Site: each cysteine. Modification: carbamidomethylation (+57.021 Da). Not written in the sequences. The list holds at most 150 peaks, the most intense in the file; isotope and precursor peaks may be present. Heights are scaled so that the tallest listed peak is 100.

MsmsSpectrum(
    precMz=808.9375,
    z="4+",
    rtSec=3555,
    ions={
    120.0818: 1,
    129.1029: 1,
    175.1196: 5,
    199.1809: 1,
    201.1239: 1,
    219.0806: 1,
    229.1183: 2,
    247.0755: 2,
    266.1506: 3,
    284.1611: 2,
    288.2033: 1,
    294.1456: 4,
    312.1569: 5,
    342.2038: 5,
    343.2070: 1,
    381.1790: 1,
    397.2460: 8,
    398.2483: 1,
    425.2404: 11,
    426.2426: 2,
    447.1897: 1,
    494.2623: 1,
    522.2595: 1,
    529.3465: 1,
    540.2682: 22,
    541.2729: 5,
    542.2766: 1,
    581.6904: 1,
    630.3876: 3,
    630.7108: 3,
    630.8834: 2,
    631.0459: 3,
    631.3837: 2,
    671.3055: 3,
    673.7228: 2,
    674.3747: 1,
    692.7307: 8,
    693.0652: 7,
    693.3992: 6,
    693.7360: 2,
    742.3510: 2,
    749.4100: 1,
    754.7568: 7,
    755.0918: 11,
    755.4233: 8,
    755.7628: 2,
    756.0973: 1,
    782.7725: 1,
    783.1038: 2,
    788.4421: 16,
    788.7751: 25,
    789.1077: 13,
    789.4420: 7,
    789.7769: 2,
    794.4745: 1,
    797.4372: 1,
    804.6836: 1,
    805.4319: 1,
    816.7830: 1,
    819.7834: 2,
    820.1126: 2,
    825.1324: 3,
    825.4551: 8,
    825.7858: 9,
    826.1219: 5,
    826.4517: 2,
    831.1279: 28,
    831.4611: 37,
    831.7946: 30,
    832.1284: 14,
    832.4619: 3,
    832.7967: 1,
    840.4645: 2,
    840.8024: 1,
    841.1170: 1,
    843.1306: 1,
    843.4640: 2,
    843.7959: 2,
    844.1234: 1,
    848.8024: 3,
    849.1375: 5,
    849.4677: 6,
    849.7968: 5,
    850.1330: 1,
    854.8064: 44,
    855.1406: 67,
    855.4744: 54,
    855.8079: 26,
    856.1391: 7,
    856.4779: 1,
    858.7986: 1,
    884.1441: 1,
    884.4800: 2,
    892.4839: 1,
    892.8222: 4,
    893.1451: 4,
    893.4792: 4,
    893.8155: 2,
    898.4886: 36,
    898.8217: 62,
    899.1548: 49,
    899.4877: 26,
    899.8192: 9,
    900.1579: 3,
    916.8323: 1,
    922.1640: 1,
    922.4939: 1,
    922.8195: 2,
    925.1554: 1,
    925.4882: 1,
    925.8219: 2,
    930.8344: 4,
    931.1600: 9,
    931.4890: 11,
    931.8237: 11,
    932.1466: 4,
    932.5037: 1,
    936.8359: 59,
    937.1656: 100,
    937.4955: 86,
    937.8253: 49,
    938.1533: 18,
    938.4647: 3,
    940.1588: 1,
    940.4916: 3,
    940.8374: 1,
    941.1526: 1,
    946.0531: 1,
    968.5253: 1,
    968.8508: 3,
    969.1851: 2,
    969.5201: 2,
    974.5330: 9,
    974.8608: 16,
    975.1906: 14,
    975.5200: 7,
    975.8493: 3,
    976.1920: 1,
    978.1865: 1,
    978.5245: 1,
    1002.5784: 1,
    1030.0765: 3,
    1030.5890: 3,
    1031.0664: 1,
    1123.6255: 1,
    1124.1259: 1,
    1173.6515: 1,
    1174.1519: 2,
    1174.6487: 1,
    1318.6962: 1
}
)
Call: [-17.0265]-QSLLDMAQTWGEFRVVERTITMKQLLR
Chance of being right: 0.90
Molecular formula: C143H234N40O41S2; Mass error: +9.7 ppm; Explained intensity: 83%; Organism: Homo sapiens; Observed mass: 3231.721 Da
Marked peaks: 937.1656: y23^3 13C, 937.4955: y23^3 13C2, 855.1406: y21^3 13C, 898.8217: y22^3 13C, 936.8359: y23^3, 855.4744: y21^3 13C2, 899.1548: y22^3 13C2, 937.8253: y23^3 13C3, 854.8064: y21^3, 831.4611: y20^3 13C, 898.4886: y22^3, 831.7946: y20^3 13C2, 831.1279: y20^3, 855.8079: y21^3 13C3, 899.4877: y22^3 13C3, 788.7751: y19^3 13C, 540.2682: b5, 974.8608: y24^3 13C, 788.4421: y19^3, 832.1284: y20^3 13C3, 975.1906: y24^3 13C2, 789.1077: y19^3 13C2, 755.0918: y18^3 13C, 425.2404: b4, 974.5330: y24^3, 692.7307: y17^3, 755.4233: y18^3 13C2, 397.2460: a4, 789.4420: y19^3 13C3, 975.5200: y24^3 13C3, 693.0652: y17^3 13C, 754.7568: y18^3, 693.3992: y17^3 13C2, 312.1569: b3, 541.2729: b5 13C, 342.2038: LLD internal, 175.1196: y1, 294.1456: b3-H2O, 631.0459: y15^3 13C, 630.3876: y10^2, 630.7108: y15^3, 1030.0765: y17-NH3^2, 671.3055: b6, 755.7628: y18^3 13C3, 426.2426: b4 13C, 229.1183: LD internal, 630.8834: y10^2 13C, 673.7228: y16^3, 631.3837: y15^3 13C2, 247.0755: DM internal, 1174.1519: y19-NH3^2 13C, 284.1611: a3, 693.7360: y17^3 13C3, 742.3510: b7, 398.2483: a4 13C, 1173.6515: y19-NH3^2, 1174.6487: y19-NH3^2 13C2, 343.2070: LLD internal 13C, 120.0818: imm(F), 288.2033: y2, 522.2595: b5-H2O, 201.1239: SL internal, 804.6836: precursor-NH3^4, 219.0806: DM-CO internal, 529.3465: y4, 542.2766: b5 13C2, 581.6904: y14^3

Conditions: organism=Homo sapiens. Peptides were produced with trypsin as the protease. Fragmentation technique: HCD.